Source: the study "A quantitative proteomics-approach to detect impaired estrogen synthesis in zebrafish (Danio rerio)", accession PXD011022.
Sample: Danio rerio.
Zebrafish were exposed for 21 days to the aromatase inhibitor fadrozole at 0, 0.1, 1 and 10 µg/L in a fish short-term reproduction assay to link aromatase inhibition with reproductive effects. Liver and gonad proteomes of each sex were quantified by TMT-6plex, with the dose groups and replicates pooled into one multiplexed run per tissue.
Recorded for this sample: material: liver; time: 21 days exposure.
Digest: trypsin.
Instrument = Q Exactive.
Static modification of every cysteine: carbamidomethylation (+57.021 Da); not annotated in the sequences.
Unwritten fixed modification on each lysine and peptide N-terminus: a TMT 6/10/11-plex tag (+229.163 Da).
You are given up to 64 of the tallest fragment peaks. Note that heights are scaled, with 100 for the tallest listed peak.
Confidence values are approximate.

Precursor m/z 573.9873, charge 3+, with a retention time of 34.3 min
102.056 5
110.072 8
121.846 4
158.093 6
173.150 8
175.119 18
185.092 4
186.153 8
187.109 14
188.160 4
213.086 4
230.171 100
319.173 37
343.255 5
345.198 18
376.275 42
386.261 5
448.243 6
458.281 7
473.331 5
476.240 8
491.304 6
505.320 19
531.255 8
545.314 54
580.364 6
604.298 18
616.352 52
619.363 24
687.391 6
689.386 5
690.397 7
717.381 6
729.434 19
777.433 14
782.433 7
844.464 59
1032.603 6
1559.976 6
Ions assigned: [(376.275, "y1"), (505.320, "y2"), (619.363, "y3"), (690.397, "y4"), (777.433, "y5"), (343.255, "b1"), (545.314, "b3"), (616.352, "b4"), (729.434, "b5"), (844.464, "b6"), (187.109, "int. VS"), (102.056, "imm. E"), (230.171, "intact tag")]
First choice: LSDAIDVSANEK
ID confidence: 99%
Modifications: only the fixed ones
Formula: C68[13C]8H128N16[15N]2O26
Mass error: -3.2 ppm
Explained intensity: 65%
Backbone bonds with an ion: 10 of 11
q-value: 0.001
Protein match: Keratin 92 (krt92, A0A8M1N5Q5)
Termini: one end was not made by the enzyme